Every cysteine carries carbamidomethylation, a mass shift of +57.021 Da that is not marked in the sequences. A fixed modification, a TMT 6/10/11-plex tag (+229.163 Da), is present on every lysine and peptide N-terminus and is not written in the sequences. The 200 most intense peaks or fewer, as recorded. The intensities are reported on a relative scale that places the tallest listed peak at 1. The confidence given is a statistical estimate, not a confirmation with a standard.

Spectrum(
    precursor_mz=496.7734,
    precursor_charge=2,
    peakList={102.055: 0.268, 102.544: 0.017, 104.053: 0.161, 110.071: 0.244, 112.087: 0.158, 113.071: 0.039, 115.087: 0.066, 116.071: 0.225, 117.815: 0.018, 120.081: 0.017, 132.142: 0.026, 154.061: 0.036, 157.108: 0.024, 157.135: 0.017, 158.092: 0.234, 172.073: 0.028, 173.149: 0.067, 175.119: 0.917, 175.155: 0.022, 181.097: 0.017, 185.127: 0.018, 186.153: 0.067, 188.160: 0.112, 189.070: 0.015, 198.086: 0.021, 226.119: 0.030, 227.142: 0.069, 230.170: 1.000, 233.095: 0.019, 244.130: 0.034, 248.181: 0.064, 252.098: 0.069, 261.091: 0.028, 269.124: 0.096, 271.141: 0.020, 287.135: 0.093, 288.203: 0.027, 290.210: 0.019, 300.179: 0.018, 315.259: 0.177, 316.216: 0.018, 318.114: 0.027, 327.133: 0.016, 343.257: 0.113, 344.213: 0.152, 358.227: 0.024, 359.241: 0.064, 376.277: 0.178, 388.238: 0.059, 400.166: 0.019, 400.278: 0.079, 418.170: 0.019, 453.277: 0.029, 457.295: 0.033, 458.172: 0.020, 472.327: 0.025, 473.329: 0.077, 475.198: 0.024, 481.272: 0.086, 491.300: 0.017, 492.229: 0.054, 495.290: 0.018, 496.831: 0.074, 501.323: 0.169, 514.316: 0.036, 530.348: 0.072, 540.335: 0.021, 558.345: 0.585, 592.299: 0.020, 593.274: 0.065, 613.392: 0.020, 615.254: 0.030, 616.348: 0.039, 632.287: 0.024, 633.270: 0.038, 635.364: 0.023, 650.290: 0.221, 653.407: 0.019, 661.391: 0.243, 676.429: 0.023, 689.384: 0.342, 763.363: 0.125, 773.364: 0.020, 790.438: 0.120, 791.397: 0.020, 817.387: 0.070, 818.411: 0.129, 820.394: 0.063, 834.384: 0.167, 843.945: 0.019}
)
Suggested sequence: LGTGMER [99%]
Chemical formula: C38[13C]4H74N11[15N]O13S
Explained intensity: 62%
Backbone bonds with an ion: 6 of 6
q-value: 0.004
Source protein: Focal adhesion kinase 1 (PTK2, Q05397)
Precursor neutral mass: 991.532 Da
Residues the ladder does not order: none
Fragment ions:
* 102.055 = immonium E
* 104.053 = immonium M
* 112.087 = immonium R-NH3
* 157.108 = y1-H2O
* 158.092 = y1-NH3
* 175.119 = y1
* 189.070 = GM internal
* 230.170 = tag ion
* 233.095 = ME-CO internal
* 261.091 = ME internal
* 287.135 = y2-NH3
* 315.259 = a1
* 318.114 = GME internal
* 343.257 = b1
* 400.278 = b2
* 418.170 = y3-NH3
* 473.329 = a3
* 475.198 = y4-NH3
* 492.229 = y4
* 501.323 = b3
* 530.348 = a4
* 540.335 = b4-H2O
* 558.345 = b4
* 593.274 = y5
* 632.287 = y6-H2O
* 633.270 = y6-NH3
* 650.290 = y6
* 661.391 = a5
* 689.384 = b5

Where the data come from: Origin (species): Homo sapiens. Conditions of this sample: material: lysate mix of HEK293, K-562, HepG2 cells and placenta; method: kinobeads pull-down, TMT labelled. Digestion: trypsin.